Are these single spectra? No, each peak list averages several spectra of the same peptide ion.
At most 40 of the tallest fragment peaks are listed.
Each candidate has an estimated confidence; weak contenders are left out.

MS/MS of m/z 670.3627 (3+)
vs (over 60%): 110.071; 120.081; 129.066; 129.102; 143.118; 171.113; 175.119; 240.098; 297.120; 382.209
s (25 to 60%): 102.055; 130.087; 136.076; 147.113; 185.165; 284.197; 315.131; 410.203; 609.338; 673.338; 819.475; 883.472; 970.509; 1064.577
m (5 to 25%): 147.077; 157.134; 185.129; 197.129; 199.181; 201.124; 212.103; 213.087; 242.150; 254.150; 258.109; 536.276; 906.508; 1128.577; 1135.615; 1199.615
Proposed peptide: EQGLLVGLASASPLHM(+15.99)LEK
Est. probability: 99%
Chemical formula: C88H149N23O28S; Calculated mass: 2008.0663 Da; Explained intensity: 56%; Bonds covered: 9 of 18; From protein: Hexitol phosphatase B (hxpB, P77247); Location: 106-124; Organism: Escherichia coli; Residues the ladder does not order: E1-Q2, L4-L8, S10-A11, P13-L14, M16-E18
Fragment assignments: 102.055 a1, 110.071 imm H, 129.102 y1-H2O, 130.087 y1-NH3, 147.113 y1, 240.098 b2-H2O, 242.150 int(GLA), 258.109 b2, 284.197 int(GLL), 297.120 b3-H2O, 315.131 b3, 410.203 b4-H2O, 536.276 y4, 609.338 y5-CH4SO, 673.338 y5, 819.475 y7-CH4SO, 883.472 y7, 906.508 y8-CH4SO, 970.509 y8, 1064.577 y10-CH4SO, 1128.577 y10, 1135.615 y11-CH4SO, 1199.615 y11

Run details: Taxon: Escherichia coli. Fragmentation | HCD.